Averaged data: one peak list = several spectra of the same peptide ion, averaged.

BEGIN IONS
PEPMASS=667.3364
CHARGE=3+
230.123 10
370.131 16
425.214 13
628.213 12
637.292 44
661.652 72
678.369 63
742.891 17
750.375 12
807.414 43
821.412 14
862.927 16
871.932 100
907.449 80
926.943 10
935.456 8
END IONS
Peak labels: y3 (425.214); y5 (637.292); y6 (750.375); y7 (821.412); y12++ (678.369); y13++ (742.891); y14++ (807.414); y15++ (871.932); y16++ (907.449); y15-H2O++ (862.927); a2 (230.123); precursor-NH3+++ (661.652)
Interpretation: WAEEEPRPAIALPDFMK
Probability correct: 0.99
Monoisotopic mass: 1998.9873 Da
Bond coverage: 9 of 16
Residues whose order the peaks leave open: P6-I10, P13-D14, F15-K17

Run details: The biological material was derived from Zea mays. MS2 fragmentation method: CID.